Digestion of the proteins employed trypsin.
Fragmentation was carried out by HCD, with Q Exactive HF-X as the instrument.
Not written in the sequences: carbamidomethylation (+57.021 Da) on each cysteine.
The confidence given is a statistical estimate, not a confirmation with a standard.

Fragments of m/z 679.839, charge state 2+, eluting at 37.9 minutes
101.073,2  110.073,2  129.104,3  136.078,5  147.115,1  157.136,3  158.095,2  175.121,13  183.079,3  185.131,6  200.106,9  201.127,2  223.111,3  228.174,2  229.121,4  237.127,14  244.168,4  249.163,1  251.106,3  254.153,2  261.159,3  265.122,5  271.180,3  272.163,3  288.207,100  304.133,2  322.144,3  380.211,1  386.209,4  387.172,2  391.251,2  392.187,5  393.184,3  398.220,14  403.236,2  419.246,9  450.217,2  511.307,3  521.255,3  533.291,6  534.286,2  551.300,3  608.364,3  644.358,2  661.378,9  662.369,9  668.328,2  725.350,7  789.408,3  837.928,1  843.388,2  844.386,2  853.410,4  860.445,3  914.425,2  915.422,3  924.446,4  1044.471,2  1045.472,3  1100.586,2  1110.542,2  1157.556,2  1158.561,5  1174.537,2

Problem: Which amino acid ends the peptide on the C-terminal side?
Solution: Arginine [R].

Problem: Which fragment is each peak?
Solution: 175.121 (y1), 450.217 (y3), 521.255 (y4), 668.328 (y5), 725.350 (y6), 853.410 (y7), 924.446 (y8), 1174.537 (y10), 185.131 (b2), 272.163 (b3), 158.095 (y1-NH3), 789.408 (y7-CH4SO), 860.445 (y8-CH4SO), 1110.542 (y10-CH4SO), 254.153 (b3-H2O), 157.136 (a2), 244.168 (a3), 101.073 (immonium Q), 136.078 (immonium Y)

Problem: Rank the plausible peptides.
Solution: IASYAQGFAQM[+15.9949]R (confidence 99%)

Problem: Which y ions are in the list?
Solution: y1, y3, y4, y5, y6, y7, y8 and y10.